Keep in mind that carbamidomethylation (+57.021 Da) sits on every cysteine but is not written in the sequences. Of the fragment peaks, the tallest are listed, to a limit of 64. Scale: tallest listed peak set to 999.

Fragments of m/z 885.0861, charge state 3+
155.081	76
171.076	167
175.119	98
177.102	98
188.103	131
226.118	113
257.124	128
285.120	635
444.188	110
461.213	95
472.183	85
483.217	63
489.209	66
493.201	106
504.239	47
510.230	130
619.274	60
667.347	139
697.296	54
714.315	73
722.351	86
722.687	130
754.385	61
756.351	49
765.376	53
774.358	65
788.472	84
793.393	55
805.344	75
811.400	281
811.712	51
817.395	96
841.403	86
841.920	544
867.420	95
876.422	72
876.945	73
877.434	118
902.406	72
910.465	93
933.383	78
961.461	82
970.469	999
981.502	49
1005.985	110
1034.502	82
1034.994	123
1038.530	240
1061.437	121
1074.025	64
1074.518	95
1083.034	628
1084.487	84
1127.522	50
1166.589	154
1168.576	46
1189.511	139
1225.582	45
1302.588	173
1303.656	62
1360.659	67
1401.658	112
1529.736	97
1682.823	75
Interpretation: GFP[+15.9949]GNPGAP[+15.9949]GSPGPAGHQGAVGSP[+15.9949]GPAGPR
Confidence: 0.60
Measured neutral mass: 2652.236 Da
Peak identities:
m/z 175.119: y1 +R
m/z 667.347: y7
m/z 754.385: y8 +S
m/z 811.400: y9 +G
m/z 910.465: y10 +V
m/z 981.502: y11 +A
m/z 1038.530: y12 +G
m/z 1166.589: y13 +Q
m/z 1303.656: y14 +H
m/z 1360.659: y15 +G
m/z 793.393: y18++ +GPA
m/z 1682.823: y19 +P
m/z 841.920: y19++
m/z 970.469: y22++ +P[+15.9949]GS
m/z 1005.985: y23++ +A
m/z 1034.502: y24++ +G
m/z 1083.034: y25++ +P
m/z 1168.576: y27++ +GN
m/z 489.209: b5
m/z 714.315: b8 +PGA
m/z 1127.522: b26++
m/z 876.422: y20-H2O++
m/z 961.461: y22-H2O++
m/z 1074.025: y25-H2O++
m/z 1074.518: y25-NH3++
m/z 472.183: b5-NH3
m/z 697.296: b8-NH3
m/z 177.102: a2
m/z 461.213: a5
m/z 155.081: int PG
m/z 171.076: int P[+15.9949]G
m/z 226.118: int PGA
m/z 257.124: int QGA
m/z 285.120: int P[+15.9949]GN
m/z 483.217: int PGAP[+15.9949]GS
m/z 510.230: int P[+15.9949]GNPGA

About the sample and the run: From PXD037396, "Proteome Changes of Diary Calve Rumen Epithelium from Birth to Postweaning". Sample species: Bos taurus. The study follows how the rumen epithelium of dairy calves changes in protein make-up from birth to after weaning. Male Holstein calves were sampled at day 0, 30, 60 and 90 of age, five per age. Their rumen epithelium was profiled by label-free shotgun proteomics. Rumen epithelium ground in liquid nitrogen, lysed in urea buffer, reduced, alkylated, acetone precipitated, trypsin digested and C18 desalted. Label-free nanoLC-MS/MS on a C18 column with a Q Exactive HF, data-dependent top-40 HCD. Experimental condition: strain: Holstein; material: rumen epithelium. Proteins were digested with trypsin. Spectra from Q Exactive HF, fragmentation method HCD.